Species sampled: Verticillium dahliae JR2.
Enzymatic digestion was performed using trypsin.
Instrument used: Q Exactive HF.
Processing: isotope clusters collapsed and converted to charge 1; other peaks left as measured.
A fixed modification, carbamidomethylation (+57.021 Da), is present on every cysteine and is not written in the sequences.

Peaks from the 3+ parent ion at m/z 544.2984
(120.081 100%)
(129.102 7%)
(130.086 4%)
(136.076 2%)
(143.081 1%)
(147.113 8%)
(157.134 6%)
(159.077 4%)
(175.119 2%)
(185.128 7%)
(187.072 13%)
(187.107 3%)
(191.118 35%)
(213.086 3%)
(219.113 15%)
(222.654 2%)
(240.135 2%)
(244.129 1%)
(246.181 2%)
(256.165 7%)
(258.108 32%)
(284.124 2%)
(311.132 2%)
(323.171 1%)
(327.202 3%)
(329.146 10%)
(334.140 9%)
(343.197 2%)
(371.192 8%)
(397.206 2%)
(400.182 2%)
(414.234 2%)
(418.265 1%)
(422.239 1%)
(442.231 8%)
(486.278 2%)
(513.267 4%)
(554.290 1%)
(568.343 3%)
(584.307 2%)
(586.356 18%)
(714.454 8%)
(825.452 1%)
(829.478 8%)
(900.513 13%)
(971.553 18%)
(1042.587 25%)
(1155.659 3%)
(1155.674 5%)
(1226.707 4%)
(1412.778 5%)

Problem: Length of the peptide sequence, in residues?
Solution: 17 amino acid residues.

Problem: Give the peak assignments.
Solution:
120.081,F immonium
191.118,a2
258.108,int ADA
1042.587,y11
971.553,y10
586.356,y6
219.113,b2
900.513,y9
187.072,int AD
329.146,int ADAA
334.140,b3
371.192,int DAAL
714.454,y7
147.113,y1
829.478,y8
129.102,y1-18
185.128,int AL
256.165,int AAL
157.134,int AL-28
1155.674,y12
1412.778,y15
1226.707,y13
130.086,y1-17
159.077,int AD-28
568.343,y6-18
327.202,int AALA
246.181,y2
486.278,y10(2+)
343.197,int AATV
240.135,int PAA
418.265,y4
244.129,int DK
143.081,int AA

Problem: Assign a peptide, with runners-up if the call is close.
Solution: FADAALAAADKPAATVK
Estimated confidence: 99%

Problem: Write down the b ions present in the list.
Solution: b2 and b3.

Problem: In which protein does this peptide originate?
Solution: peptidylprolyl isomerase (BJF96_g7099, A0AA45AKI7), residues 302 to 318; it is shared, with other genes numbering 1.

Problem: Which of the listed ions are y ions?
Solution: y1, y2, y4, y6, y7, y8, y9, y10, y11, y12, y13 and y15.